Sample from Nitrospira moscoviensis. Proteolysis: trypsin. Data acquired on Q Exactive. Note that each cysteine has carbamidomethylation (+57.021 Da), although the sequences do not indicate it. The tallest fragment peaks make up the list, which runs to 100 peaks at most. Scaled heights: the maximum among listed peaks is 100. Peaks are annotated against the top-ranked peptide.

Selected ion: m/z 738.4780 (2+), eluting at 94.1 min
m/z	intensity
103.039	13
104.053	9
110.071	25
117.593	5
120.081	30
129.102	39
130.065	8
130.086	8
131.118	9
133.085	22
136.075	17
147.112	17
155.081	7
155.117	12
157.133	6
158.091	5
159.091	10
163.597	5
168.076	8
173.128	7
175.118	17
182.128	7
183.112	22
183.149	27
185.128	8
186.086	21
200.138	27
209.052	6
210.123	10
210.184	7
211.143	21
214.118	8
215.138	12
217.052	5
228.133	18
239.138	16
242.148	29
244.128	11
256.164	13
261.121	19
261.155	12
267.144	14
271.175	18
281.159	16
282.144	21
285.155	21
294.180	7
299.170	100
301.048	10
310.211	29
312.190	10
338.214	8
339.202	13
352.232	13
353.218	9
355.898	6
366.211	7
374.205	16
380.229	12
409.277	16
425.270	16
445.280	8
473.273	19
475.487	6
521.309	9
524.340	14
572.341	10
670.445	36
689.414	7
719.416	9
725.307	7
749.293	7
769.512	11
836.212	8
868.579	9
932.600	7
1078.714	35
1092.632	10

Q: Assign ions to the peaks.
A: 147.11 -> y1 | 670.45 -> y6 | 769.51 -> y7 | 868.58 -> y8 | 1078.71 -> y10 | 186.09 -> b2 | 299.17 -> b3 | 129.10 -> y1-H2O | 130.09 -> y1-NH3 | 168.08 -> b2-H2O | 281.16 -> b3-H2O | 282.14 -> b3-NH3 | 380.23 -> b4-H2O | 158.09 -> a2 | 271.18 -> a3 | 294.18 -> internal PLT-H2O | 310.21 -> internal LVP | 312.19 -> internal PLT | 409.28 -> internal VPLV | 425.27 -> internal PLTL | 524.34 -> internal PLTLV

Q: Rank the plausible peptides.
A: QGLVPLVVPLTLVK
Certainty: near certain
Close rivals: none in contention

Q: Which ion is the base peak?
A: m/z 299.170 represents b3, namely the first 3 residues (QGL), charge 1+.

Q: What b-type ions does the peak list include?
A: b2 and b3.

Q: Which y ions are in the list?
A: y1, y6, y7, y8 and y10.

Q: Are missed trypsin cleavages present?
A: Missed sites: 0.